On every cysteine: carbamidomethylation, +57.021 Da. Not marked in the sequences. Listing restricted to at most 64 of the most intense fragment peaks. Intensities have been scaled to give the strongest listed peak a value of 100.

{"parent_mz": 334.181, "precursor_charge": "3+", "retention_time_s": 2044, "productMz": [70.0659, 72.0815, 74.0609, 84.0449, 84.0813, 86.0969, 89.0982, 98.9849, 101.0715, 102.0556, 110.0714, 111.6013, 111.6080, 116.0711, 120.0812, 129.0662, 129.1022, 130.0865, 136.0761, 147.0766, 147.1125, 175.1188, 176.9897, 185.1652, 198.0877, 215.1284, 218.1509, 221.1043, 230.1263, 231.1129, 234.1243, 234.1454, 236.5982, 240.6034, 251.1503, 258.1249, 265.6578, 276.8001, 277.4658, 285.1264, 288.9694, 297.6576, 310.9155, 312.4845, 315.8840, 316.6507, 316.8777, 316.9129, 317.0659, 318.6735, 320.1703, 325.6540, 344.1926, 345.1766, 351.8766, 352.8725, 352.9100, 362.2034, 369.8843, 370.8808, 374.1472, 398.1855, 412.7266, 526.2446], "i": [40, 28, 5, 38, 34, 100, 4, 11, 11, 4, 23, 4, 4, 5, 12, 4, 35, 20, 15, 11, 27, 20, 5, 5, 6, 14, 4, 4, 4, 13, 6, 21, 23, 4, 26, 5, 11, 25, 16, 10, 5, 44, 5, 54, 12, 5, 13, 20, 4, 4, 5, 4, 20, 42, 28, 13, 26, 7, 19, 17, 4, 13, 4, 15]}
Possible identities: {"LHM[+15.9949]QLQSK": "99%"}
Mods: oxidation on M3; Formula: C42H73N13O13S; Calculated mass: 999.5172 Da; Explained intensity: 42%; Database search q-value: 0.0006; Source protein: Beta-soluble NSF attachment protein (Napb, P28663); Position in protein: 71-78; Organism: Mus musculus
Annotated peaks:
147.1125	y1+
74.0609	y1++
234.1454	y2+
362.2034	y3+
251.1503	b2+
398.1855	b3+
526.2446	b4+
320.1703	b5++
129.1022	y1-H2O+
130.0865	y1-NH3+
344.1926	y3-H2O+
345.1766	y3-NH3+
84.0449	imm(Q-NH3)
84.0813	imm(K-NH3)
86.0969	imm(L/I)
101.0715	imm(Q)
110.0714	imm(H)

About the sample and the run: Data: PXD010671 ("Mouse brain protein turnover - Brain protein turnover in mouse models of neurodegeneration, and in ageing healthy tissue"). The analysed material came from Mus musculus. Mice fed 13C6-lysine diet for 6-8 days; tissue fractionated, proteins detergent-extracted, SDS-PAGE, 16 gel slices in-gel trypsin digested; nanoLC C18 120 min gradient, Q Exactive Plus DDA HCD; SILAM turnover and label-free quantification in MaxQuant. Conditions of this sample: medium: heavy lysine (13C6-lysine) diet. Cleavage enzyme: trypsin. The data were collected using HCD fragmentation.